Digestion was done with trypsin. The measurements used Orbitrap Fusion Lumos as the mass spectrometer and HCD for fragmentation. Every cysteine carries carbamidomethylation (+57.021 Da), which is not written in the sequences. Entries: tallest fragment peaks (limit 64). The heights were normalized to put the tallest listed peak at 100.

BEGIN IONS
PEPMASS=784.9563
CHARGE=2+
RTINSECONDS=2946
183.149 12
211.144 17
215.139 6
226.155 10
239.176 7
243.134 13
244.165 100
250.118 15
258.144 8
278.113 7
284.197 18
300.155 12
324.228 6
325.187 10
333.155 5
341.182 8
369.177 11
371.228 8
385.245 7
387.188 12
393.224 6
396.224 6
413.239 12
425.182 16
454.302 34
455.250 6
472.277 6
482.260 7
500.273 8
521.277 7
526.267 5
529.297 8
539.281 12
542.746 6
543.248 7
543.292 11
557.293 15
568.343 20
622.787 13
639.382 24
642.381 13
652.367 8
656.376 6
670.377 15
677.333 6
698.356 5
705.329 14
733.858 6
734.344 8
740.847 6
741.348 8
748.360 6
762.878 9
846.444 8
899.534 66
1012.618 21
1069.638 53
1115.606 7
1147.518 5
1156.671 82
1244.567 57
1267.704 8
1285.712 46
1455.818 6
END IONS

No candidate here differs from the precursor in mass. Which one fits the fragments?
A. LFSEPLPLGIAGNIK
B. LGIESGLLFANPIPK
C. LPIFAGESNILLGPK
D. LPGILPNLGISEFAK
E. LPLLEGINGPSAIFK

Which one? B, LGIESGLLFANPIPK.

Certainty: firm, 99%
Fragment ions:
m/z 244.165: y2
m/z 454.302: y4
m/z 568.343: y5
m/z 639.382: y6
m/z 899.534: y8
m/z 1012.618: y9
m/z 1069.638: y10
m/z 1156.671: y11
m/z 1285.712: y12
m/z 1455.818: y14
m/z 284.197: b3
m/z 413.239: b4
m/z 500.273: b5
m/z 557.293: b6
m/z 670.377: b7
m/z 1115.606: b11
m/z 226.155: y2-H2O
m/z 1267.704: y12-H2O
m/z 482.260: b5-H2O
m/z 539.281: b6-H2O
m/z 652.367: b7-H2O
m/z 385.245: a4
m/z 472.277: a5
m/z 529.297: a6
m/z 642.381: a7
m/z 183.149: PI-CO internal
m/z 211.144: PI internal
m/z 215.139: IE-CO internal
m/z 243.134: IE internal
m/z 258.144: SGL internal
m/z 300.155: GIE internal
m/z 325.187: NPI internal
m/z 333.155: FAN internal
m/z 371.228: SGLL internal
m/z 387.188: GIES internal
m/z 396.224: ANPI internal
Likely interfering peptide: NYFLFTPLLPSCTTGTVEHR (3+, m/z 785.06): b2 278.113, b3 425.182, y6 698.356, y10 1147.518, y11 1244.567